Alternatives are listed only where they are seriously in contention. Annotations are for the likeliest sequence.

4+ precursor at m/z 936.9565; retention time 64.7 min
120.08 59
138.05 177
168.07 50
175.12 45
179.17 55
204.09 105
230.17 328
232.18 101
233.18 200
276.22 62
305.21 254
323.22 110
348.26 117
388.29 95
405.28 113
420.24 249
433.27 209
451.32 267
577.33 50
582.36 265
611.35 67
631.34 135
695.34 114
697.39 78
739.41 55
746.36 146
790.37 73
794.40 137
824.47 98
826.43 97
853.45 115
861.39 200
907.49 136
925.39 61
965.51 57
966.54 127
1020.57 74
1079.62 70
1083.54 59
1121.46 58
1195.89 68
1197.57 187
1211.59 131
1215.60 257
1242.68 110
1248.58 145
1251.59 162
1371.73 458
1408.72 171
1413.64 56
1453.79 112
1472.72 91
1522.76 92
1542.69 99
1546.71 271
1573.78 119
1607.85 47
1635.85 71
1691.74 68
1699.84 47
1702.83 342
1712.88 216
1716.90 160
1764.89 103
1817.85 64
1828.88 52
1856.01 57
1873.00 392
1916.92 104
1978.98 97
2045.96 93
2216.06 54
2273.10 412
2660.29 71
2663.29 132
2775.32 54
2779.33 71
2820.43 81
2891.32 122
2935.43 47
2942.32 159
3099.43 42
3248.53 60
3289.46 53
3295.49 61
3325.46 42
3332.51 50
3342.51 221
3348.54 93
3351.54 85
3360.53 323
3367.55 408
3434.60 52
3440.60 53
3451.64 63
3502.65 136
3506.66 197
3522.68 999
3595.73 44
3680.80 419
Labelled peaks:
ion	m/z
imm(F)	120.08
tag ion	305.21
a1	405.28
b1	433.27
y1	451.32
y2	582.36
b3-CH4SO	631.34
b3	695.34
y3	697.39
b4-CH4SO	746.36
y4	826.43
b5-CH4SO	861.39
b5	925.39
y5-NH3	965.51
y7	1242.68
y8	1371.73
b7-CH4SO	1408.72
b7	1472.72
b9-CH4SO	1522.76
y10	1573.78
b10-CH4SO	1635.85
b10	1699.84
y11	1702.83
b11-CH4SO	1764.89
y12	1817.85
b11	1828.88
y13	1916.92
b13-CH4SO	1978.98
y14	2045.96
y16	2216.06
y17	2273.10
y19	2820.43
y20	2935.43
b22-CH4SO	3099.43
y23-CH4SO	3248.53
y23-NH3	3295.49
Candidates:
1) [+304.2071]-QM[+15.9949]DDDK[+304.2071]DGGIEVDESDEFIREDMK[+304.2071] 0.99
PTMs: a TMTpro tag on the N-terminus, oxidation on M2, a TMTpro tag on K6 and a TMTpro tag on K24 | Precursor mass error: +0.1 ppm | Bond coverage: 17 of 23 | Source protein: Stromal interaction molecule 2 (Stim2, A0A8I6A6S4) | Species: Rattus norvegicus | Neutral mass: 3743.797 Da

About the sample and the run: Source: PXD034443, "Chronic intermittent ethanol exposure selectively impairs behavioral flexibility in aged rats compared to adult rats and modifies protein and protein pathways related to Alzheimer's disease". This one is from Rattus norvegicus. Conditions of this sample: material: hippocampus; time: aged (70 weeks old at start); tmt mix: ethanol gavage and water gavage rats; fraction: 6. Proteolysis was carried out with trypsin. Instrument used: Q Exactive HF.